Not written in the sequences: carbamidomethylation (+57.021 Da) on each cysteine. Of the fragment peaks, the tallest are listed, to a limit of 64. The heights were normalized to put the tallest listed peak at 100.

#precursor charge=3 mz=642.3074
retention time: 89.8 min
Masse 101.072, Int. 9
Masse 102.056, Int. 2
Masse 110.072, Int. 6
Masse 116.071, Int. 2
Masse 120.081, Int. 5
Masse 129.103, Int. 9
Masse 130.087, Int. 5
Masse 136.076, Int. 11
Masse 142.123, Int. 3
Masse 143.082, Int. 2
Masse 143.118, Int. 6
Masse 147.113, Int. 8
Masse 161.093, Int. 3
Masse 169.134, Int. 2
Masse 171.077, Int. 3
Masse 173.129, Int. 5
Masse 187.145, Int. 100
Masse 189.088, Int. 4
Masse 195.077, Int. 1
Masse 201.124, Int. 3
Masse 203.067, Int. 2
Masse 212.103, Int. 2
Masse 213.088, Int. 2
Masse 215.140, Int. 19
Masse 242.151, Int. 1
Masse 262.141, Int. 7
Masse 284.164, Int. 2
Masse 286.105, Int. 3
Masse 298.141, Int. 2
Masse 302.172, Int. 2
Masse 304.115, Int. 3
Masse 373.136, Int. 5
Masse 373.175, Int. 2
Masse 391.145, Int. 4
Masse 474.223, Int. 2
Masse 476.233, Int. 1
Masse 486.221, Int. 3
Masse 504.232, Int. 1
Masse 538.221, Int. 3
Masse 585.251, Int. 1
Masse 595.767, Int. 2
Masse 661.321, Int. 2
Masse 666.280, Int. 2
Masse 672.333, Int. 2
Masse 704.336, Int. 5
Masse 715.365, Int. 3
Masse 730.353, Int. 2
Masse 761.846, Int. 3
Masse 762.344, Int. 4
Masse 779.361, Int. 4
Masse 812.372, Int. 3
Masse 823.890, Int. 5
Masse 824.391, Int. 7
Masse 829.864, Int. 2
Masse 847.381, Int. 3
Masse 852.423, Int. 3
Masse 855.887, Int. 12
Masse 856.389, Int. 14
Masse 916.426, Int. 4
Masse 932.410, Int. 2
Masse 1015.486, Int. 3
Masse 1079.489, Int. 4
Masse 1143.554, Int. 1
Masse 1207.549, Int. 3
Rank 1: TLSTDSIQYHLQM(ox)EDK
Reliability: very high, 99%
Elemental formula: C81H129N21O31S; Theoretical neutral mass: 1923.8884 Da; Mass error: +6.2 ppm; Backbone bonds with an ion: 12 of 15; Protein: Fibronectin type-III domain-containing protein 3A (FNDC3A, Q9Y2H6); Position in protein: 978-993; Measured neutral mass: 1923.900 Da
Fragment annotation:
Masse 101.072, Int. 9 <imm Q>
Masse 102.056, Int. 2 <imm E>
Masse 110.072, Int. 6 <imm H>
Masse 116.071, Int. 2 <?>
Masse 120.081, Int. 5 <?>
Masse 129.103, Int. 9 <y1-H2O>
Masse 130.087, Int. 5 <y1-NH3>
Masse 136.076, Int. 11 <imm Y>
Masse 142.123, Int. 3 <?>
Masse 143.082, Int. 2 <?>
Masse 143.118, Int. 6 <?>
Masse 147.113, Int. 8 <y1>
Masse 161.093, Int. 3 <internal ST-CO>
Masse 169.134, Int. 2 <?>
Masse 171.077, Int. 3 <internal ST-H2O>
Masse 173.129, Int. 5 <internal LS-CO>
Masse 187.145, Int. 100 <a2>
Masse 189.088, Int. 4 <internal ST>
Masse 195.077, Int. 1 <?>
Masse 201.124, Int. 3 <internal LS>
Masse 203.067, Int. 2 <internal DS>
Masse 212.103, Int. 2 <?>
Masse 213.088, Int. 2 <?>
Masse 215.140, Int. 19 <b2>
Masse 242.151, Int. 1 <internal IQ>
Masse 262.141, Int. 7 <y2>
Masse 284.164, Int. 2 <b3-H2O>
Masse 286.105, Int. 3 <internal STD-H2O>
Masse 298.141, Int. 2 <?>
Masse 302.172, Int. 2 <b3>
Masse 304.115, Int. 3 <internal STD>
Masse 373.136, Int. 5 <?>
Masse 373.175, Int. 2 <y3-H2O>
Masse 391.145, Int. 4 <internal STDS>
Masse 474.223, Int. 2 <y4-CH4SO>
Masse 476.233, Int. 1 <?>
Masse 486.221, Int. 3 <?>
Masse 504.232, Int. 1 <?>
Masse 538.221, Int. 3 <y4>
Masse 585.251, Int. 1 <?>
Masse 595.767, Int. 2 <y9-NH3 2+>
Masse 661.321, Int. 2 <?>
Masse 666.280, Int. 2 <y5>
Masse 672.333, Int. 2 <y11-CH4SO 2+>
Masse 704.336, Int. 5 <y11 2+>
Masse 715.365, Int. 3 <y6-CH4SO>
Masse 730.353, Int. 2 <?>
Masse 761.846, Int. 3 <y12 2+>
Masse 762.344, Int. 4 <y6-NH3>
Masse 779.361, Int. 4 <y6>
Masse 812.372, Int. 3 <y13 2+>
Masse 823.890, Int. 5 <y14-CH4SO 2+>
Masse 824.391, Int. 7 <y14-CH4SO 2+ 13C>
Masse 829.864, Int. 2 <?>
Masse 847.381, Int. 3 <y14-NH3 2+>
Masse 852.423, Int. 3 <y7-CH4SO>
Masse 855.887, Int. 12 <y14 2+>
Masse 856.389, Int. 14 <y14 2+ 13C>
Masse 916.426, Int. 4 <y7>
Masse 932.410, Int. 2 <?>
Masse 1015.486, Int. 3 <y8-CH4SO>
Masse 1079.489, Int. 4 <y8>
Masse 1143.554, Int. 1 <y9-CH4SO>
Masse 1207.549, Int. 3 <y9>

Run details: The sample under study is from Homo sapiens. Sample conditions: method: Q Exactive, LC-MS/MS. Digestion was done with trypsin. Which fragmentation method? HCD.